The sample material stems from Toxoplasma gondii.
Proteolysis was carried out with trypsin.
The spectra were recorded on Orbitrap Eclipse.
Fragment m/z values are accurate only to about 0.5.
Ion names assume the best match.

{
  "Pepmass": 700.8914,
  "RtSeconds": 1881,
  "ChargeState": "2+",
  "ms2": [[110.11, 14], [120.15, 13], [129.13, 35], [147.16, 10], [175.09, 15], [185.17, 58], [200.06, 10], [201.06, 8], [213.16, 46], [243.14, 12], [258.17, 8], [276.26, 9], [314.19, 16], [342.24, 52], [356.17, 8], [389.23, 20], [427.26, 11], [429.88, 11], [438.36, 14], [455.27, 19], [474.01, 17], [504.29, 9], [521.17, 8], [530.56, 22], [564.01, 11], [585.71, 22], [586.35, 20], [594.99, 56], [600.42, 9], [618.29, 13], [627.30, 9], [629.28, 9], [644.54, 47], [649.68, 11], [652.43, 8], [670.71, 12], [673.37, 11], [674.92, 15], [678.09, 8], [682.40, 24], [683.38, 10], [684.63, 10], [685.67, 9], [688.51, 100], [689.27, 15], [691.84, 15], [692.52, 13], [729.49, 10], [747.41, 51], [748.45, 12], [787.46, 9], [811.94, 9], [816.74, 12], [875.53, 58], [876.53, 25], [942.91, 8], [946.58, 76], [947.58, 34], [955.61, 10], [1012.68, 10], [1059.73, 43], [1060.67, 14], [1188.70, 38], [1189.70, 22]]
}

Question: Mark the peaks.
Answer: 175.09 [y1], 389.23 [y3], 504.29 [y4], 618.29 [y5], 747.41 [y6], 875.53 [y7], 946.58 [y8], 474.01 [y8^2], 1059.73 [y9], 530.56 [y9^2], 1188.70 [y10], 594.99 [y10^2], 644.54 [y11^2], 213.16 [b2], 342.24 [b3], 455.27 [b4], 1012.68 [b9], 185.17 [a2], 314.19 [a3], 427.26 [a4], 691.84 [p-H2O^2], 748.45 [y6 M+1], 876.53 [y7 M+1], 947.58 [y8 M+1], 1060.67 [y9 M+1], 1189.70 [y10 M+1]

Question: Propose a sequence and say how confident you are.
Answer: IVELAKENDTLR
Confidence: high, 99%
Competing matches: none in contention

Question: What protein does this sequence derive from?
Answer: Uncharacterized protein (TGME49_227000, S8F125), residues 531 to 542.

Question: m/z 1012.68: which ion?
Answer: Peak m/z 1012.68 -> b9: the first 9 residues (IVELAKEND), charge 1+.